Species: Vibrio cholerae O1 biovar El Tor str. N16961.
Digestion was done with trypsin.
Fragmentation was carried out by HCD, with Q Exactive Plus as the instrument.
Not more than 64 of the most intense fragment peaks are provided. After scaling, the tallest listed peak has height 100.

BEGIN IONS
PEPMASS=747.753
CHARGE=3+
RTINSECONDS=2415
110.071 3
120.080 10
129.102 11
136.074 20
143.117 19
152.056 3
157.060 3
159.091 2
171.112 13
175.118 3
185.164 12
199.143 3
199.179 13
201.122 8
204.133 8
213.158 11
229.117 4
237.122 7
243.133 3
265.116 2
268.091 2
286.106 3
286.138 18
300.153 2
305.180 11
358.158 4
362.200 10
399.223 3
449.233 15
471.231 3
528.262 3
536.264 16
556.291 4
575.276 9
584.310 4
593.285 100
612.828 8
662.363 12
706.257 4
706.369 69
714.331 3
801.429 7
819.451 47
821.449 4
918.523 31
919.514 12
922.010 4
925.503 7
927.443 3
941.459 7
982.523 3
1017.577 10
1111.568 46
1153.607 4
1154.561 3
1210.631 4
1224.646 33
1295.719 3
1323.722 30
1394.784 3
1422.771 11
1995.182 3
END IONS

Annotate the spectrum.
  204.13 y2 +GK
  305.18 y3 +T
  362.20 y4 +G
  449.23 y5 +S
  536.26 y6 +S
  593.29 y7 +G
  706.37 y8 +I
  819.45 y9 +I
  918.52 y10 +V
  1017.58 y11 +V
  922.01 y18++
  171.11 b2 +GI
  286.14 b3 +D
  399.22 b4 +L
  528.26 b5 +E
  925.50 b8 +IQR
  982.52 b9 +G
  1111.57 b10 +E
  556.29 b10++
  1224.65 b11 +I
  612.83 b11++
  1323.72 b12 +V
  662.36 b12++
  129.10 y1-H2O
  575.28 y7-H2O
  143.12 a2
  1295.72 a12
  185.16 IV-CO internal
  199.14 VV internal
  201.12 ID-CO internal
  213.16 IV internal
  229.12 ID internal
  243.13 LE internal
  300.15 GEI internal
  358.16 DLE internal
  471.23 QRGE internal

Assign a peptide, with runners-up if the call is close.
GIDLEIQRGEIVVIIGSSGTGK
P(correct): 99%

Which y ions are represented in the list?
y2, y3, y4, y5, y6, y7, y8, y9, y10, y11 and y18.

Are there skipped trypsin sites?
n = 1; after R8.

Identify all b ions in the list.
b2, b3, b4, b5, b8, b9, b10, b11 and b12.

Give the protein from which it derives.
Amino acid ABC transporter, ATP-binding protein (VC_0008, Q9KVY0), residues 19 to 40.